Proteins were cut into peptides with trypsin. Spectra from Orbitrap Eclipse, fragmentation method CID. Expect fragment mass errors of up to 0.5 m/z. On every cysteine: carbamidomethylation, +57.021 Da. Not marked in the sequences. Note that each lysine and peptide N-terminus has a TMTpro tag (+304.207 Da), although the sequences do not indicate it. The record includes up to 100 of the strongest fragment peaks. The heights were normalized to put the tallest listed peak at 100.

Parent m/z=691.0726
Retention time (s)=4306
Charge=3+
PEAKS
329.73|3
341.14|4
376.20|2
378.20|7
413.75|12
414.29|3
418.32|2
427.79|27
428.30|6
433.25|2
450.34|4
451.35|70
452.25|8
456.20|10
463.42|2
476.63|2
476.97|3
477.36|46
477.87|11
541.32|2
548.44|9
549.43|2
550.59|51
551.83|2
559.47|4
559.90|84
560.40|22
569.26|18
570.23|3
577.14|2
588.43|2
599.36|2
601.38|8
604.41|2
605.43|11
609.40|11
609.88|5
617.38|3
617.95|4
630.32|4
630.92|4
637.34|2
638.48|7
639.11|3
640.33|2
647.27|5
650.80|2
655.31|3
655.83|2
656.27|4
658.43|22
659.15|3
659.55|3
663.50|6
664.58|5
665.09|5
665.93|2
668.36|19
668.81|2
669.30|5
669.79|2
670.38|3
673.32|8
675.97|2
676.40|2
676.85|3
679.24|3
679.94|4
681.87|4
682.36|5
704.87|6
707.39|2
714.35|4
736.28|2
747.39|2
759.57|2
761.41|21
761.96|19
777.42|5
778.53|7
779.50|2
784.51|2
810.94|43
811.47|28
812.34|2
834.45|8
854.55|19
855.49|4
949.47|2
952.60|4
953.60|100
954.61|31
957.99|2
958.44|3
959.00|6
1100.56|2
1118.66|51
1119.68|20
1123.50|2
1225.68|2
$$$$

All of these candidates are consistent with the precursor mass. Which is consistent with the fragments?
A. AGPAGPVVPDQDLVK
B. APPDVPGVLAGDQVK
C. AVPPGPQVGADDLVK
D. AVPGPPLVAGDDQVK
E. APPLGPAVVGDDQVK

Choose A, AGPAGPVVPDQDLVK. The counts of b and y ions that match are 16 for A, 5 for B, 8 for C, 4 for D and 6 for E.

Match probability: 99%
Identified fragments:
953.60: b8
559.90: y7++
451.35: y1
1118.66: y7
550.59: y2
477.36: b8++
810.94: b14++
954.61: b8 isotope
427.79: b7++
658.43: b5
761.41: b13++ or y4-NH3
1119.68: y7 isotope
854.55: b7
609.40: y8++
601.38: b4
452.25: y1 isotope
778.53: y4
663.50: y3
855.49: b7 isotope
376.20: b1
779.50: y4 isotope